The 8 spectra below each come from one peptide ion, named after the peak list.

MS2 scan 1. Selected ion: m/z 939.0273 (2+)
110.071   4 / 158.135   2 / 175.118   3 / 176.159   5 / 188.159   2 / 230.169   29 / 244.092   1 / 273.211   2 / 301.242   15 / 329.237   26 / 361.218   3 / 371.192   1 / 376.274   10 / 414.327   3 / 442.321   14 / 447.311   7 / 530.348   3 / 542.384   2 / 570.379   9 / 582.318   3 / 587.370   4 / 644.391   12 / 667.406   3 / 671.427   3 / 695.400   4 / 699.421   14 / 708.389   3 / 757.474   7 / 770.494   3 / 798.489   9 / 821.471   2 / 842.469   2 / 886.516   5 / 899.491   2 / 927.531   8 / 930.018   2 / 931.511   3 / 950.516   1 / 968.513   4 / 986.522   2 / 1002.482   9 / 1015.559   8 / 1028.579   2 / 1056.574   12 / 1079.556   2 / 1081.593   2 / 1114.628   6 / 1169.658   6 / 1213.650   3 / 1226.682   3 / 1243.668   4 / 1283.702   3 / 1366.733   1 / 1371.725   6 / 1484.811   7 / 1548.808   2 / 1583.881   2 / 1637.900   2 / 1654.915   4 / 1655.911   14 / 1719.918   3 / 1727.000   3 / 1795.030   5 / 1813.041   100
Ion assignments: 376.274 (y1 +K[+229.1629]), 447.311 (y2 +A), 708.389 (y5 +GGM[+15.9949]), 821.471 (y6 +L), 950.516 (y7 +E), 1079.556 (y8 +E), 1548.808 (y12), 329.237 (b1 +[+229.1629]-V), 442.321 (b2 +I), 570.379 (b3 +Q), 699.421 (b4 +E), 798.489 (b5 +V), 927.531 (b6 +E), 1056.574 (b7 +E), 1169.658 (b8 +L), 1226.682 (b9 +G), 1283.702 (b10 +G), 530.348 (y3-64), 587.370 (y4-64), 644.391 (y5-64), 757.474 (y6-64), 886.516 (y7-64), 1015.559 (y8-64), 1114.628 (y9-64), 1243.668 (y10-64), 1371.725 (y11-64), 1484.811 (y12-64), 1366.733 (b11-64), 301.242 (a1), 414.327 (a2), 542.384 (a3), 671.427 (a4), 770.494 (a5), 1028.579 (a7), 930.018 (precursor-18^2+), 371.192 (IQE internal), 230.169 (whole tag)
Candidates:
- [+229.1629]-VIQEVEELGGM[+15.9949]AK[+229.1629] (confidence 0.99)
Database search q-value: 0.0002 | Source protein: methylmalonyl-CoA mutase (NEMVEDRAFT_v1g238314, A7RHJ6) | Species: Nematostella vectensis | Measured neutral mass: 1876.040 Da

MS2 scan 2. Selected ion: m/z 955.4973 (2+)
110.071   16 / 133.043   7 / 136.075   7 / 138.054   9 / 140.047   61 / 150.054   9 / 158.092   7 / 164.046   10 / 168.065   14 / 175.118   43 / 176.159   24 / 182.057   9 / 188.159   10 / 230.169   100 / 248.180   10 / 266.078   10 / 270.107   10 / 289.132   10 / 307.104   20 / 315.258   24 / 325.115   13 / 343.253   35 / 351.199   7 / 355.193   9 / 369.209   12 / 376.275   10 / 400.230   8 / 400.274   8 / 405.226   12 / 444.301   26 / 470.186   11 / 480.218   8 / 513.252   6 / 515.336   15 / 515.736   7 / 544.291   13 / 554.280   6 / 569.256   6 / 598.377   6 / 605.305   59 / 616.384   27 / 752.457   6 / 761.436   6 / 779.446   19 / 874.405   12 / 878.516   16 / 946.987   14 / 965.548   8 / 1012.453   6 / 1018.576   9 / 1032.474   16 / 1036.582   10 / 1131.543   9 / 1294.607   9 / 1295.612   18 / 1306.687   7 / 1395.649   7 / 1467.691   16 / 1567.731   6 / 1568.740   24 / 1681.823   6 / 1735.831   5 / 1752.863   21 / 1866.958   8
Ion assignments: 175.118 (y1 +R), 405.226 (y3 +VM), 605.305 (y5 +AE), 874.405 (y8 +PGD), 1032.474 (y10 +SA), 1131.543 (y11 +V), 1294.607 (y12 +Y), 1395.649 (y13 +T), 1567.731 (y15 +TA), 343.253 (b1 +[+229.1629]-L), 444.301 (b2 +T), 515.336 (b3 +A), 616.384 (b4 +T), 779.446 (b5 +Y), 878.516 (b6 +V), 965.548 (b7 +S), 1036.582 (b8 +A), 158.092 (y1-17), 289.132 (y2-17), 598.377 (b4-18), 761.436 (b5-18), 1018.576 (b8-18), 315.258 (a1), 946.987 (precursor-17^2+), 270.107 (PGD internal), 355.193 (VSAP internal), 470.186 (PGDAE internal), 569.256 (PGDAEV internal), 136.075 (imm. Y), 230.169 (whole tag)
Candidates:
- [+229.1629]-LTATYVSAPGDAEVMR (confidence 0.99)
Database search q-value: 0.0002 | Source protein: RILP-like protein 2 (NEMVEDRAFT_v1g226967, A7S9D5) | Species: Nematostella vectensis | Measured neutral mass: 1908.980 Da

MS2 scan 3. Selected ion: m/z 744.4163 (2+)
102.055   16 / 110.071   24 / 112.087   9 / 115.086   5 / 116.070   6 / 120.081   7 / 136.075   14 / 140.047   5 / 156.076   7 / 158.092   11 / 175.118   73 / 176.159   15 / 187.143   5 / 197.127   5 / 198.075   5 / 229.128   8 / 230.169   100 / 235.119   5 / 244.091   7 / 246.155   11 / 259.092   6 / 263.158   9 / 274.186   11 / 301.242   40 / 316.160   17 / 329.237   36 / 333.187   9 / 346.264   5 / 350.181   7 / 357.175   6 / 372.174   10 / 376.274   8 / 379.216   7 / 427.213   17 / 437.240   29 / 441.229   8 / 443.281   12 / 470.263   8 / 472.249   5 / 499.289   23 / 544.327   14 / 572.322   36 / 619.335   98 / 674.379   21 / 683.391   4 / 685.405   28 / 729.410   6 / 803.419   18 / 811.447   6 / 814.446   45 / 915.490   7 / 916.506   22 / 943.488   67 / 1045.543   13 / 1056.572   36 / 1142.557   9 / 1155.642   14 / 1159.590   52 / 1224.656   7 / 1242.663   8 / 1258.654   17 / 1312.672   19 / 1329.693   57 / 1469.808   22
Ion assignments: 175.118 (y1 +R), 246.155 (y2 +A), 333.187 (y3 +S), 674.379 (y6 +ELV), 803.419 (y7 +E), 916.506 (y8 +I), 1045.543 (y9 +E), 1159.590 (y10 +N), 329.237 (b1 +[+229.1629]-V), 443.281 (b2 +N), 572.322 (b3 +E), 685.405 (b4 +I), 814.446 (b5 +E), 943.488 (b6 +E), 1056.572 (b7 +L), 1155.642 (b8 +V), 1242.663 (b9 +S), 158.092 (y1-17), 229.128 (y2-17), 316.160 (y3-17), 1142.557 (y10-17), 1224.656 (b9-18), 301.242 (a1), 544.327 (a3), 915.490 (a6), 244.091 (NE internal), 259.092 (EE internal), 357.175 (NEI internal), 372.174 (EIE internal), 102.055 (imm. E), 112.087 (imm. R-17), 230.169 (whole tag)
Candidates:
- [+229.1629]-VNEIEELVSAR (confidence 0.99)
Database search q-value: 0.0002 | Source protein: Uncharacterized protein (NEMVEDRAFT_v1g203598, A7RXG7) | Species: Nematostella vectensis | Measured neutral mass: 1486.818 Da

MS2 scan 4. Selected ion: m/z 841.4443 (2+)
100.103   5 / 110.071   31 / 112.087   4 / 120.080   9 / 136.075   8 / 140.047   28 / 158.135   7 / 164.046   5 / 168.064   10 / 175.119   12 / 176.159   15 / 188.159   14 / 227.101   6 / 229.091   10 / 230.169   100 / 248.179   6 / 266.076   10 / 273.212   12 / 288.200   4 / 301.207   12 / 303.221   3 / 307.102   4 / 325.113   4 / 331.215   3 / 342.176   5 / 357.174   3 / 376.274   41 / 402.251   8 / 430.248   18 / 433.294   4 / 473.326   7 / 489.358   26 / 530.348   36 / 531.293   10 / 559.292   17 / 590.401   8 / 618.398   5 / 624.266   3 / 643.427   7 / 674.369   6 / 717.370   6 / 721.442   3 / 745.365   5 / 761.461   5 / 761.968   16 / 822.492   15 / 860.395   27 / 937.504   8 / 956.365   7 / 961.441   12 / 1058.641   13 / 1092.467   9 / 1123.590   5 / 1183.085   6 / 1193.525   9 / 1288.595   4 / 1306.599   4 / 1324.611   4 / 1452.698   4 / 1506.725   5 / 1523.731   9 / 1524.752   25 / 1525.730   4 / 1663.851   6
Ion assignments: 376.274 (y1 +K[+229.1629]), 489.358 (y2 +L), 590.401 (y3 +T), 721.442 (y4 +M), 822.492 (y5 +T), 937.504 (y6 +D), 1123.590 (y7 +W), 301.207 (b1 +[+229.1629]-A), 430.248 (b2 +E), 559.292 (b3 +E), 745.365 (b4 +W), 860.395 (b5 +D), 961.441 (b6 +T), 1092.467 (b7 +M), 1193.525 (b8 +T), 1306.599 (b9 +L), 1288.595 (b9-18), 273.212 (a1), 402.251 (a2), 531.293 (a3), 717.370 (a4), 230.169 (whole tag)
Candidates:
- [+229.1629]-AEEWDTMTLK[+229.1629] (confidence 0.99)
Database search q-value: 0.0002 | Source protein: Amine oxidase (NEMVEDRAFT_v1g136792, A7SXJ4) | Species: Nematostella vectensis | Measured neutral mass: 1680.874 Da

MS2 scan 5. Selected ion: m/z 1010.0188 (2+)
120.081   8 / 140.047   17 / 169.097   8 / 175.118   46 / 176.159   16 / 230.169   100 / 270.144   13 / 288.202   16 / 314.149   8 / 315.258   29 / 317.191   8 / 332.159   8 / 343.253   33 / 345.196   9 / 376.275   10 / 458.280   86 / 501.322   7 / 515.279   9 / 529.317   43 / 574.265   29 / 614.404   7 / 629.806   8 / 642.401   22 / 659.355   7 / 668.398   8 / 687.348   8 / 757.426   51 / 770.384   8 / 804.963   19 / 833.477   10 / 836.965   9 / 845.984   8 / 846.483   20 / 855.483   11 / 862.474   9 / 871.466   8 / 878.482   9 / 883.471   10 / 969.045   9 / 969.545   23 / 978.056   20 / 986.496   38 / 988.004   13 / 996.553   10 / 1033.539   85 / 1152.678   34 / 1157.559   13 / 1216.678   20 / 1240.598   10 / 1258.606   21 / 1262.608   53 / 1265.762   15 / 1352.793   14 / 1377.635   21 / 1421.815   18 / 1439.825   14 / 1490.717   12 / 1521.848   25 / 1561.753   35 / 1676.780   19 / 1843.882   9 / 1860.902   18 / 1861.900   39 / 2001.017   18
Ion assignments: 175.118 (y1 +R), 317.191 (y3 +AA), 862.474 (y8), 1033.539 (y10 +GN), 1262.608 (y12 +ND), 1377.635 (y13 +D), 1490.717 (y14 +I), 1561.753 (y15 +A), 1676.780 (y16 +D), 343.253 (b1 +[+229.1629]-I), 458.280 (b2 +D), 529.317 (b3 +A), 642.401 (b4 +I), 757.426 (b5 +D), 871.466 (b6 +N), 986.496 (b7 +D), 1157.559 (b9 +GN), 1258.606 (b10 +T), 1240.598 (b10-18), 315.258 (a1), 501.322 (a3), 614.404 (a4), 314.149 (PFS-18 internal), 332.159 (PFS internal), 120.081 (imm. F), 230.169 (whole tag)
Candidates:
- [+229.1629]-IDAIDNDGNTPFSLAAR (confidence 0.99)
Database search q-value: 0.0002 | Source protein: Uncharacterized protein (NEMVEDRAFT_v1g221185, A7T238) | Species: Nematostella vectensis | Measured neutral mass: 2018.023 Da

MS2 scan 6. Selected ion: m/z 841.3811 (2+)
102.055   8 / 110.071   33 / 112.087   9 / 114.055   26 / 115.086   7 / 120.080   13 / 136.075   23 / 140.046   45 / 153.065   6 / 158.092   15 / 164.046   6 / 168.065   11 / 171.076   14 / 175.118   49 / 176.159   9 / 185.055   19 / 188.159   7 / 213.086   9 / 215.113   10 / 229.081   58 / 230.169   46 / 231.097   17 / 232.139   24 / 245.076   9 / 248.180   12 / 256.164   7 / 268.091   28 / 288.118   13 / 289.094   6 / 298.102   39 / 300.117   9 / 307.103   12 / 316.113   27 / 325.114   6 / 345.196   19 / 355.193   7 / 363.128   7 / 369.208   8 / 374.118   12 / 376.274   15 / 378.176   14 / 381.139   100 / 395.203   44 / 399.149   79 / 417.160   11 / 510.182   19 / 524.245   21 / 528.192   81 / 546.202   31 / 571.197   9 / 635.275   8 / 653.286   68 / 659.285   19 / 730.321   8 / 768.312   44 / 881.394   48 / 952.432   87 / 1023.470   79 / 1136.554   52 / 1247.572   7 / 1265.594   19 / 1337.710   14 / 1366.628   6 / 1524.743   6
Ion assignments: 175.118 (y1 +R), 232.139 (y2 +G), 395.203 (y3 +Y), 524.245 (y4 +E), 653.286 (y5 +E), 768.312 (y6 +D), 881.394 (y7 +L), 952.432 (y8 +A), 1023.470 (y9 +A), 1136.554 (y10 +L), 1265.594 (y11 +E), 114.055 (b1 +[+42.0106]-A), 229.081 (b2 +D), 316.113 (b3 +S), 417.160 (b4 +T), 546.202 (b5 +E), 659.285 (b6 +L), 730.321 (b7 +A), 158.092 (y1-17), 215.113 (y2-17), 378.176 (y3-17), 635.275 (y5-18), 298.102 (b3-18), 399.149 (b4-18), 528.192 (b5-18), 288.118 (a3), 213.086 (TE-18 internal), 231.097 (TE internal), 245.076 (DE internal), 256.164 (LAA internal), 374.118 (DEE internal), 102.055 (imm. E), 112.087 (imm. R-17), 136.075 (imm. Y)
Candidates:
- [+42.0106]-ADSTELAALDEEYGR (confidence 0.99)
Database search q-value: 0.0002 | Source protein: Sodium/potassium-transporting ATPase subunit alpha (NEMVEDRAFT_v1g186331, A7S6M1) | Species: Nematostella vectensis | Measured neutral mass: 1680.748 Da

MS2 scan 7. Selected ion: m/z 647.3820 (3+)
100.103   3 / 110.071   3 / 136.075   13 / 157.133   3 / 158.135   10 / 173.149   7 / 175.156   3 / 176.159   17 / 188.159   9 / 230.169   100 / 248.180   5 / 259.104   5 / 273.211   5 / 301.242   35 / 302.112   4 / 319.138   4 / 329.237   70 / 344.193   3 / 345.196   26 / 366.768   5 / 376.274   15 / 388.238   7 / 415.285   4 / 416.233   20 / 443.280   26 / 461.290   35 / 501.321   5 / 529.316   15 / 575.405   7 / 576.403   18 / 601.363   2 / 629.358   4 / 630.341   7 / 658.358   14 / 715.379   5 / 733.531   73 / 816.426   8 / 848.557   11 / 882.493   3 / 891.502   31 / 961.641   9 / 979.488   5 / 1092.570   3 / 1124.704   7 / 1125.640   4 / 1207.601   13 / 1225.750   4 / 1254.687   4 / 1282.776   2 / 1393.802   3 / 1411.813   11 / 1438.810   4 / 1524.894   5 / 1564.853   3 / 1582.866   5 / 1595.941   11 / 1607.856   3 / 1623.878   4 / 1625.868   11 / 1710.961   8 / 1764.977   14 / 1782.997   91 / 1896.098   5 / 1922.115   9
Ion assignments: 376.274 (y1 +K[+229.1629]), 733.531 (y2 +K[+229.1629]), 848.557 (y3 +D), 961.641 (y4 +I), 1124.704 (y5 +Y), 1225.750 (y6 +T), 1282.776 (y7 +G), 1411.813 (y8 +E), 1524.894 (y9 +I), 1595.941 (y10 +A), 345.196 (b1 +[+229.1629]-D), 416.233 (b2 +A), 529.316 (b3 +I), 658.358 (b4 +E), 715.379 (b5 +G), 816.426 (b6 +T), 979.488 (b7 +Y), 1092.570 (b8 +I), 1207.601 (b9 +D), 1564.853 (b10 +K[+229.1629]), 1393.802 (y8-18), 388.238 (a2), 501.321 (a3), 136.075 (imm. Y), 230.169 (whole tag)
Candidates:
- [+229.1629]-DAIEGTYIDK[+229.1629]K[+229.1629] (confidence 0.99)
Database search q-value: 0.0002 | Source protein: Small ribosomal subunit protein uS17 (NEMVEDRAFT_v1g239074, A7RL80) | Species: Nematostella vectensis | Measured neutral mass: 1939.124 Da

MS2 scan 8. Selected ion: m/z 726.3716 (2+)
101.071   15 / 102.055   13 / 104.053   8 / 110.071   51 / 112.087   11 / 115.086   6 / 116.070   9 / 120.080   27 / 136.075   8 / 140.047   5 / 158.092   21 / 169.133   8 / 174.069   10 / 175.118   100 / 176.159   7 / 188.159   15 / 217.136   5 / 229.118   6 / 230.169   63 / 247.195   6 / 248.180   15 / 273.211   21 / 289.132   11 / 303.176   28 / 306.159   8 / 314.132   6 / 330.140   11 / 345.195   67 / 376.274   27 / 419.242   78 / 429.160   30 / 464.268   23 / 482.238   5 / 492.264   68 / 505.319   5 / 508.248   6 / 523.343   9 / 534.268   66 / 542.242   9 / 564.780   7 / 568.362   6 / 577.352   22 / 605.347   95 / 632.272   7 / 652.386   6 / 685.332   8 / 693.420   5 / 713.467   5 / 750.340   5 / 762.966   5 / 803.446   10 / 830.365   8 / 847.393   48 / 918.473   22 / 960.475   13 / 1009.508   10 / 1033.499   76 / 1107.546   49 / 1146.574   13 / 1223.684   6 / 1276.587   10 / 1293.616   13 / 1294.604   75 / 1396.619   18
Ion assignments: 175.118 (y1 +R), 306.159 (y2 +M), 419.242 (y3 +L), 534.268 (y4 +D), 750.340 (y6 +TD), 847.393 (y7 +P), 960.475 (y8 +L), 1107.546 (y9 +F), 345.195 (b1 +[+229.1629]-D), 492.264 (b2 +F), 605.347 (b3 +L), 803.446 (b5 +PT), 918.473 (b6 +D), 1033.499 (b7 +D), 1146.574 (b8 +L), 158.092 (y1-17), 289.132 (y2-17), 632.272 (y5-17), 830.365 (y7-17), 464.268 (a2), 577.352 (a3), 229.118 (DL internal), 314.132 (PTD internal), 429.160 (PTDD internal), 542.242 (PTDDL internal), 104.053 (imm. M), 112.087 (imm. R-17), 120.080 (imm. F), 230.169 (whole tag)
Candidates:
- [+229.1629]-DFLPTDDLMR (confidence 0.99)
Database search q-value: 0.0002 | Source protein: Lipase (NEMVEDRAFT_v1g221778, A7T3E6) | Species: Nematostella vectensis | Measured neutral mass: 1450.729 Da

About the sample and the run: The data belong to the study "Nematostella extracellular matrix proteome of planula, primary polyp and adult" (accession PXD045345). Sample origin: Nematostella vectensis. Digested with trypsin. The spectra were recorded on Q Exactive.